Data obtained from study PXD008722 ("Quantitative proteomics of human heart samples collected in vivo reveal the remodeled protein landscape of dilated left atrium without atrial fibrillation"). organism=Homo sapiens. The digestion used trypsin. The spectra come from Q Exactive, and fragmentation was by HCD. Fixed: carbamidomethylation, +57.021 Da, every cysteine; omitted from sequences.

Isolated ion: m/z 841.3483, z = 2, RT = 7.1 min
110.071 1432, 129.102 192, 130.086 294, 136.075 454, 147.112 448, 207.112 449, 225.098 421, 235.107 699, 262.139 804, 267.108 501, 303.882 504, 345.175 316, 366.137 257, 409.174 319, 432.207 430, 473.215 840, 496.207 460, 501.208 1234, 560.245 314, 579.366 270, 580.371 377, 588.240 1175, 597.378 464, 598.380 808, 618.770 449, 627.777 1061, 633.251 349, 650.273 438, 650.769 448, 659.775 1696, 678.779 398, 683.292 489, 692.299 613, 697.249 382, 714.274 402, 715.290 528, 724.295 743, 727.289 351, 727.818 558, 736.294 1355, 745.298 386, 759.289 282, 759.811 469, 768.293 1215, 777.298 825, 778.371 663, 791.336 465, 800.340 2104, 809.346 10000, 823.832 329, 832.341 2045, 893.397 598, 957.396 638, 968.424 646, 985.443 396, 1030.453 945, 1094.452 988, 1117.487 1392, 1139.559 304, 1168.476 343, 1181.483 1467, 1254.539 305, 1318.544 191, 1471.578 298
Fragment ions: 110.07 (H immonium) | 129.10 (y1-H2O) | 130.09 (y1-NH3) | 136.08 (Y immonium) | 147.11 (y1) | 207.11 (a2) | 235.11 (b2) | 262.14 (y2) | 345.18 (y3-CH4SO) | 409.17 (y3) | 432.21 (y4-CH4SO) | 473.22 (a4) | 496.21 (y4) | 501.21 (b4) | 560.25 (a5) | 588.24 (b5) | 627.78 (y10-CH4SO++) | 650.27 (y5-CH4SO) | 650.77 (y10-H2O++) | 659.78 (y10++) | 692.30 (y11-CH4SO++) | 697.25 (y5-NH3) | 714.27 (y5) | 715.29 (y11-H2O++) | 724.30 (y11++) | 727.82 (y12-CH4SO++) | 759.29 (b12-H2O++) | 759.81 (y12++) | 768.29 (b12++) | 778.37 (y6-CH4SO) | 809.35 (prec-CH4SO++) | 832.34 (prec-H2O++) | 893.40 (y7-CH4SO) | 957.40 (y7) | 968.42 (b8) | 1030.45 (y8-CH4SO) | 1094.45 (y8) | 1117.49 (y9-CH4SO) | 1168.48 (b9-H2O) | 1181.48 (y9) | 1254.54 (y10-CH4SO) | 1318.54 (y10) | 1471.58 (b12-CH4SO)
Top candidate: YAEHSHDKW[+31.9898]SM[+15.9949]DK
Match confidence: very likely
Mods: dioxidation on W9 and oxidation on M11 | Mass error: -1.1 ppm | Explained intensity: 77% | Taxon: Homo sapiens | Order not fixed by the main ion series: D7-K8